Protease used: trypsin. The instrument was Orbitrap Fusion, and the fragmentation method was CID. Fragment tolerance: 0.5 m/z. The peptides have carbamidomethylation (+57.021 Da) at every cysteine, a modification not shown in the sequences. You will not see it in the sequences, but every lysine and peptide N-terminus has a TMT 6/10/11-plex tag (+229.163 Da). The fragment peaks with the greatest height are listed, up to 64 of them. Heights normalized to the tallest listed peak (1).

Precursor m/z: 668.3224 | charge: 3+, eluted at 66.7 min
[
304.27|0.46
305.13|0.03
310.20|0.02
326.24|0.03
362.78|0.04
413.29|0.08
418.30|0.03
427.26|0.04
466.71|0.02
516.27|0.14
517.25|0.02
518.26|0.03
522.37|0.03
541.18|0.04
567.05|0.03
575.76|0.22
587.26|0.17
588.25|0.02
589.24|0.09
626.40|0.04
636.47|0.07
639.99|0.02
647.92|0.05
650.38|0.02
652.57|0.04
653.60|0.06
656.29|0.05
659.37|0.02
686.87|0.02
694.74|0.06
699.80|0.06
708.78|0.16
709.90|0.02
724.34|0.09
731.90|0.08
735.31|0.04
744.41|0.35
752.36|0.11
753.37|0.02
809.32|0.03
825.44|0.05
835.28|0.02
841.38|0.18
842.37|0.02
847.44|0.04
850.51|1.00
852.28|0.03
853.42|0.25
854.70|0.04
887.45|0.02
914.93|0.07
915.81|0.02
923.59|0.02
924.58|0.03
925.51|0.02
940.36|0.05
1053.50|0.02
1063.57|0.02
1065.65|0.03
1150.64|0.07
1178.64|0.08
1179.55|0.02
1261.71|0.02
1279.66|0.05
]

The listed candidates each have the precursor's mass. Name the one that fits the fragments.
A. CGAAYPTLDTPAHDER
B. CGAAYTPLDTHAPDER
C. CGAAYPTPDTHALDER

Option B, CGAAYTPLDTHAPDER. A count of matched b and y ions gives 16 for A, 23 for B and 9 for C.

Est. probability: 99%
Peak assignments: 304.27 is y2, 516.27 is y4, 587.26 is y5, 724.34 is y6, 362.78 is y6^2, 825.44 is y7, 413.29 is y7^2, 940.36 is y8, 1053.50 is y9, 1150.64 is y10, 575.76 is y10^2, 626.40 is y11^2, 518.26 is b3, 589.24 is b4, 752.36 is b5, 853.42 is b6, 1063.57 is b8, 1178.64 is b9, 1279.66 is b10, 708.78 is b11^2, 744.41 is b12^2, 850.51 is b14^2, 914.93 is b15^2, 841.38 is b14-H2O^2, 517.25 is y4+i, 588.25 is y5+i, 753.37 is b5+i, 1179.55 is b9+i